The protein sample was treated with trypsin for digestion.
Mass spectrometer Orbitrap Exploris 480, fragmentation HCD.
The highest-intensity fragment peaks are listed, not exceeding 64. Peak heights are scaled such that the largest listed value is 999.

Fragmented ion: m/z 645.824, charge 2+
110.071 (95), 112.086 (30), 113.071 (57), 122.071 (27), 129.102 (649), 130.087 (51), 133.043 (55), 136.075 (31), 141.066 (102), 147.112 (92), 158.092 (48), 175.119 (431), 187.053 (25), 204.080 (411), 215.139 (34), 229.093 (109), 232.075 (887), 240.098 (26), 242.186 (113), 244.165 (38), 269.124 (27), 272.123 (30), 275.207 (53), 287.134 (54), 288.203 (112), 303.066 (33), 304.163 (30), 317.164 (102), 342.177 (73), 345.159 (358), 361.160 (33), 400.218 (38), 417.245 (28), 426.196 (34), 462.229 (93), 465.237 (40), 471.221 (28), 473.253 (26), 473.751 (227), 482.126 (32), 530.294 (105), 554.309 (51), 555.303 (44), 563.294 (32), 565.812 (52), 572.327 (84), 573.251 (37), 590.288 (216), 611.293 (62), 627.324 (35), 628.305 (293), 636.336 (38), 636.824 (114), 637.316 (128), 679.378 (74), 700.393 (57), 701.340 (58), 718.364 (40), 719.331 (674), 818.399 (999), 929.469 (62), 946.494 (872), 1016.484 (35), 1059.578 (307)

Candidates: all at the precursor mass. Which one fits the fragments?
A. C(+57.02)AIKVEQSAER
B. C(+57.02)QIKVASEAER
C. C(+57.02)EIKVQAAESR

A, which is C(+57.02)AIKVEQSAER. Counting the matched b and y ions gives 15 for A, 4 for B and 3 for C.

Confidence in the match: 0.99
Annotated peaks:
112.086 imm R-NH3
133.043 a1
158.092 y1-NH3
175.119 y1
204.080 a2
232.075 b2
242.186 internal IK
287.134 y2-NH3
304.163 y2
317.164 a3
342.177 b6-H2O^2
345.159 b3
462.229 y4
465.237 y8-NH3^2
473.253 b4
473.751 y8^2
530.294 y9^2
554.309 b5-H2O
565.812 y10^2
572.327 b5
590.288 y5
636.824 prec-H2O^2
637.316 prec-NH3^2
719.331 y6
818.399 y7
929.469 y8-NH3
946.494 y8
1059.578 y9